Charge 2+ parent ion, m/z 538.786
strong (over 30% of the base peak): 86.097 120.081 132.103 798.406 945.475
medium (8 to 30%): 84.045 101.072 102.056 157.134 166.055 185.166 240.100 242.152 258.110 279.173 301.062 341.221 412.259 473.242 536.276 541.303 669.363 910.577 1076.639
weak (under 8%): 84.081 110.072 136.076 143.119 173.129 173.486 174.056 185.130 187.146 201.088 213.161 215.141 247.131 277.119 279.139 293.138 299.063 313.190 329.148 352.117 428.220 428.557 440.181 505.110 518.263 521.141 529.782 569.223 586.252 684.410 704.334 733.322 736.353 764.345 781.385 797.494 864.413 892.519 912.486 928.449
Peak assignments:
- 132.10: y1+ +L
- 279.17: y2+ +F
- 536.28: y4+ +QE
- 736.35: y6+ +AE
- 864.41: y7+ +Q
- 213.16: b2+ +VL
- 341.22: b3+ +Q
- 412.26: b4+ +A
- 541.30: b5+ +E
- 669.36: b6+ +Q
- 798.41: b7+ +E
- 945.48: b8+ +F
- 518.26: y4-H2O+
- 781.39: b7-NH3+
- 928.45: b8-NH3+
- 185.17: a2+
- 529.78: precursor-H2O++
- 201.09: AE internal
- 240.10: EQ-H2O internal
- 242.15: LQ internal
- 258.11: EQ internal
- 277.12: EF internal
- 313.19: LQA internal
- 329.15: QAE internal
- 84.05: imm E-H2O
- 86.10: imm L/I
- 101.07: imm Q
- 102.06: imm E
- 120.08: imm F
Peptide call: VLQAEQEFL (0.99)
Calculated mass: 1075.5550 Da
Intensity explained: 75%
Cleavages seen: 7 of 8
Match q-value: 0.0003
Source protein: 18S rRNA aminocarboxypropyltransferase (TSR3, Q9UJK0)
Precursor neutral mass: 1075.557 Da
Order not shown by the fragments: V1-L2

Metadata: Organism(s): Homo sapiens. The spectra come from peptides that were not subjected to protease digestion. The spectra were recorded on Orbitrap Fusion.